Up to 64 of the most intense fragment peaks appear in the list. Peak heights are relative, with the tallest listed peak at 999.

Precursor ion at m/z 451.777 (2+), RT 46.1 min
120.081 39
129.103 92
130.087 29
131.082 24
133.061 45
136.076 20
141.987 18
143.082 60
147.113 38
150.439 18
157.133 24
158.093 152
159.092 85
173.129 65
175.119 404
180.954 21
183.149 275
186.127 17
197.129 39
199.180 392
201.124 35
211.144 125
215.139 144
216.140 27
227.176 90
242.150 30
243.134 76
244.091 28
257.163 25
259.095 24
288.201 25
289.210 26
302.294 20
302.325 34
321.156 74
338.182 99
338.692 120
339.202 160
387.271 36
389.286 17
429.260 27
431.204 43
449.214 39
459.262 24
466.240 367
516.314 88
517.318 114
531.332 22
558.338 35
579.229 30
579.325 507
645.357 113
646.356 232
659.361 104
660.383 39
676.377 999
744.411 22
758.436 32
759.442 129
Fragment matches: y1 +R at 175.119 | y2 +Y at 338.182 | y3 +Q at 466.240 | y4 +L at 579.325 | y5 +P at 676.377 | y5^2 at 338.692 | b2 +IL at 227.176 | y1-NH3 at 158.093 | y2-NH3 at 321.156 | y3-NH3 at 449.214 | a2 at 199.180 | int. LP-CO at 183.149 | int. LP at 211.144 | int. LQ at 242.150 | int. PLQ at 339.202 | imm(Y) at 136.076
Sequences that fit: {"ILPLQYR": "98%"}
Molecular formula: C43H71N11O10 | Calculated mass: 901.5385 Da | Matched intensity: 64% | Bond coverage: 5 of 6 | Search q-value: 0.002 | Protein: Beta-galactosidase-1-like protein 3 (Glb1l3, A2RSQ1) | Position in protein: 184-190 | Species: Mus musculus | Order not fixed by the main ion series: none
Apparently also in the isolation window: AALEELVR (2+), giving b2 at 143.082 | y3 at 387.271 | y4 at 516.314 | y5 at 645.357 | y6 at 758.436

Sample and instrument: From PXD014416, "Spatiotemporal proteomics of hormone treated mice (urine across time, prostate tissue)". The material is from Mus musculus. Recorded for this sample: material: prostate; treatment: untreated; time: 8 weeks. The digesting enzyme was trypsin. Precursors were fragmented using HCD; instrument: Q Exactive.